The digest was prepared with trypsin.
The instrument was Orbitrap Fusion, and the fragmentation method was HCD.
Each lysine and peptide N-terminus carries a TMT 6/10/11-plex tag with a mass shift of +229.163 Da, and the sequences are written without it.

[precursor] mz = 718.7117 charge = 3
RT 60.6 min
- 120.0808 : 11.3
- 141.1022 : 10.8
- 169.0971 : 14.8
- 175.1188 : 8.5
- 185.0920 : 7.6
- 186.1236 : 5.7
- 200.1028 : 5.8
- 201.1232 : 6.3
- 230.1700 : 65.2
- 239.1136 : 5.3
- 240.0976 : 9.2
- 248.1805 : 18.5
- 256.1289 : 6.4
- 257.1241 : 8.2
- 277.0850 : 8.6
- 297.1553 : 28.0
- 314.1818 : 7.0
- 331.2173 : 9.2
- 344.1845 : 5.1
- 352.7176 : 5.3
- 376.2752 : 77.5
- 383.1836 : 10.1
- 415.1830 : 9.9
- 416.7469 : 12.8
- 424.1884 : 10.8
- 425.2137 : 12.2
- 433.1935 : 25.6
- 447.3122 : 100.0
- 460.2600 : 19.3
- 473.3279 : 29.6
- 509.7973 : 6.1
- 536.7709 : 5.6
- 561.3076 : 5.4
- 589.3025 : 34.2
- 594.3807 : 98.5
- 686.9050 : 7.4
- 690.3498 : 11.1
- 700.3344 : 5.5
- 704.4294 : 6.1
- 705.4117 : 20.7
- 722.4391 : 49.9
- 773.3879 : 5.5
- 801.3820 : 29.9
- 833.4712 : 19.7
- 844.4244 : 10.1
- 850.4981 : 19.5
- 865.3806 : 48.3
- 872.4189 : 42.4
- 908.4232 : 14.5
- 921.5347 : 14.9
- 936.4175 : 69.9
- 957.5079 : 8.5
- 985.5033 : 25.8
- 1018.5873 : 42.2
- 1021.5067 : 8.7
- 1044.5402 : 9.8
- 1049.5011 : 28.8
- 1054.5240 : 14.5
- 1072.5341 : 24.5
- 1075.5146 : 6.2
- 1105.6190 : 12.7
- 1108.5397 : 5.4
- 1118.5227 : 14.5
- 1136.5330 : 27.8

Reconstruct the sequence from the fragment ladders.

The precursor appears at m/z 718.7117 with charge 3+; its neutral mass is 2153.113 Da.

y ladder from the C-terminus, baseline water + proton = 19.018:
y1 376.2752: +357.2574 = K(+229.16)
y2 447.3122: +71.0370 = A
y3 594.3807: +147.0685 = F
y4 722.4391: +128.0584 = Q
y5 850.4981: +128.0590 = Q
y6 921.5347: +71.0366 = A
y7 1018.5873: +97.0526 = P
y8 1105.6190: +87.0317 = S
Last y -> MH+ (whole peptide): 1048.50 = an open gap

The b series is read from the N-terminus and starts from a proton (1.007):
b1 331.2173: +330.2100 = T with the terminal +229.16
b2 460.2600: +129.0427 = E
b3 589.3025: +129.0425 = E
b5 865.3806: +276.0781 = maybe E + M(+15.99); order not shown
b6 936.4175: +71.0369 = A
b7 1049.5011: +113.0836 = L/I
b8 1136.5330: +87.0319 = S

Putting the steps together: TEE{276.0781}ALSPAQQFAK. This is not a full sequence. Mass does not tell L from I, so L stands for either.

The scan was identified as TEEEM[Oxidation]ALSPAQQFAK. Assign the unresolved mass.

276.0781: EM[Oxidation], 276.078 by calculation
Calculated mass 2153.108 Da; observed 2153.113 Da.

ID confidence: confident, 99%
What each peak is: y1 (376.2752); y2 (447.3122); y3 (594.3807); y4 (722.4391); y5 (850.4981); y6 (921.5347); y7 (1018.5873); y7++ (509.7973); y8 (1105.6190); b1 (331.2173); b2 (460.2600); b3 (589.3025); b5 (865.3806); b6 (936.4175); b7 (1049.5011); b8 (1136.5330); y4-H2O (704.4294); y4-NH3 (705.4117); y5-NH3 (833.4712); b4-H2O (700.3344); b5-CH4SO (801.3820); b6-CH4SO (872.4189); b7-CH4SO (985.5033); b8-CH4SO (1072.5341); b8-H2O (1118.5227); a3 (561.3076); a6 (908.4232); a7 (1021.5067); a8 (1108.5397); int PA-CO (141.1022); int PA (169.0971); int SP (185.0920); int AQ (200.1028); int LS (201.1232); int SPA (256.1289); int QQ (257.1241); int EM[Oxidation] (277.0850); int PAQ (297.1553); int PAQQ (425.2137); Imm-F (120.0808); tag ion (230.1700)